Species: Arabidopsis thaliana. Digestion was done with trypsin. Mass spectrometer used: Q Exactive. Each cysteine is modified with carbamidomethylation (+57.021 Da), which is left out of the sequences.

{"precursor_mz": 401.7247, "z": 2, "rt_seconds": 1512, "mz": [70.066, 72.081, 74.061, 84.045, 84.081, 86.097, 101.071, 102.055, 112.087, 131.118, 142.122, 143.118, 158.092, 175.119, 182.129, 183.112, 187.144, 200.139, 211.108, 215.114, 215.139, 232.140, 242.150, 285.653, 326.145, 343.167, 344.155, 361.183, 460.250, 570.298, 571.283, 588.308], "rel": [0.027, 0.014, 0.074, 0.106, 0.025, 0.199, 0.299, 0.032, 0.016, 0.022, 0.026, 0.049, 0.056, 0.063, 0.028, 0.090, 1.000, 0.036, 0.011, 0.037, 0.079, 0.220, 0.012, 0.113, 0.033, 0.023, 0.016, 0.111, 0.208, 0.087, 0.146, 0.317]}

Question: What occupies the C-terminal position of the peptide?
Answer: R, that is, arginine.

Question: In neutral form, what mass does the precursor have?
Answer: 801.435 Da, obtained as 2 × (m/z − 1.00728).

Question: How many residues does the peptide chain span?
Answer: Length: 7 residues.

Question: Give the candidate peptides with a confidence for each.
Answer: TLQVEGR
Estimated confidence: 99%

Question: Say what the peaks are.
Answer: 187.144 is a2, 588.308 is y5, 101.071 is imm(Q), 232.140 is y2, 460.250 is y4, 86.097 is imm(L/I), 571.283 is y5-NH3, 285.653 is y5-H2O²⁺, 361.183 is y3, 84.045 is imm(E-H2O), 570.298 is y5-H2O, 215.139 is b2, 74.061 is a1, 175.119 is y1, 158.092 is y1-NH3, 215.114 is y2-NH3, 102.055 is imm(E), 112.087 is imm(R-NH3), 344.155 is y3-NH3, 72.081 is imm(V), 242.150 is internal LQ

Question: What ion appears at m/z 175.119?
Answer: Assignment for m/z 175.119: y1, i.e. the last residue (R), charge 1+.